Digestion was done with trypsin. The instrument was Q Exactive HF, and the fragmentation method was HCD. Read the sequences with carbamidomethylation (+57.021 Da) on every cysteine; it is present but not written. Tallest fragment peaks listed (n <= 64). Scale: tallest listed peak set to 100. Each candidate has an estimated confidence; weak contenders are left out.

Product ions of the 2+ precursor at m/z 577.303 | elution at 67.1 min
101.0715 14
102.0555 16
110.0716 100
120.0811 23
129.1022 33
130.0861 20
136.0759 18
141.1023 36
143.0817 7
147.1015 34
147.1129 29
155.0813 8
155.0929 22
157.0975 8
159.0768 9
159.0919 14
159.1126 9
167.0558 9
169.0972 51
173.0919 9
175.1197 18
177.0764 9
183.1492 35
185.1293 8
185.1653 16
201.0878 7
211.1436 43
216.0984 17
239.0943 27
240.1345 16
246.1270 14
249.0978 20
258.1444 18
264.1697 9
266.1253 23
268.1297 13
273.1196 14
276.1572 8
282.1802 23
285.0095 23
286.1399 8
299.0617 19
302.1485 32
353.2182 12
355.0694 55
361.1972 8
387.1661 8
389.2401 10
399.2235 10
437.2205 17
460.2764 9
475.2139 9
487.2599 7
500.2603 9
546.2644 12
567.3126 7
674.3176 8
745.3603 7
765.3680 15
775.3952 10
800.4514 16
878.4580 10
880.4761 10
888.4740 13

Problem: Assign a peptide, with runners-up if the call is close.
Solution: HQLWEALEK
Assignment confidence: 0.99

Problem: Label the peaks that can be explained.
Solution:
y1	147.1129
y2	276.1572
y3	389.2401
y4	460.2764
y6	775.3952
b2	266.1253
b6	765.3680
b7	878.4580
y1-H2O	129.1022
y1-NH3	130.0861
y2-H2O	258.1444
y8-NH3^2	500.2603
b2-NH3	249.0978
b3-H2O	361.1972
int. WEA	387.1661
Imm-Q	101.0715
Imm-E	102.0555
Imm-H	110.0716
Imm-W	159.0919

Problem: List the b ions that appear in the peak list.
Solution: b2, b6 and b7.

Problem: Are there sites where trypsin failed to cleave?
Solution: None were missed.